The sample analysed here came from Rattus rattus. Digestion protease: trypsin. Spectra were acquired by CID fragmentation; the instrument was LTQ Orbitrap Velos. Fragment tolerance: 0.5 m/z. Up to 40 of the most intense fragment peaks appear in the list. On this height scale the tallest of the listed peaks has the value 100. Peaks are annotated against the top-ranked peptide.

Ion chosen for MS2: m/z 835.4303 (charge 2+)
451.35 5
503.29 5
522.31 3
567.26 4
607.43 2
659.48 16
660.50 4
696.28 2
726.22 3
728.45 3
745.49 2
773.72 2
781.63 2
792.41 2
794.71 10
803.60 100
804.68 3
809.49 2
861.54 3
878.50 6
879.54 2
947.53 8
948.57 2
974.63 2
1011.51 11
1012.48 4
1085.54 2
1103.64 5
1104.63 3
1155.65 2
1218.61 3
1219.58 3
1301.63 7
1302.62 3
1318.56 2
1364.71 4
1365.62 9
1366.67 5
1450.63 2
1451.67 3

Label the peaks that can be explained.
  451.35 y(1)
  522.31 y(2)
  567.26 b(2)
  659.48 y(3)
  660.50 y(3) 13C
  696.28 b(3)
  809.49 b(4)
  861.54 y(5)
  878.50 b(5)-H2O
  879.54 b(5)-H2O 13C
  974.63 y(6)
  1011.51 b(6)
  1012.48 b(6) 13C
  1085.54 y(7)-H2O
  1103.64 y(7)
  1104.63 y(7) 13C
  1218.61 y(8)
  1219.58 b(8)

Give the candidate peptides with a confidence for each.
[+304.2054]-M[+15.9949]DEISDHAK[+304.2054] (high, 90%)

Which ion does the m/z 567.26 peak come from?
The peak at m/z 567.26 is b(2): the first 2 residues (MD), charge 1+.

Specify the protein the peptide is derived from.
Eukaryotic translation initiation factor 5 (Eif5, Q07205, Rattus norvegicus), residues 214 to 222; it is shared, with other genes numbering 1.

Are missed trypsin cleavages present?
Missed sites: 0.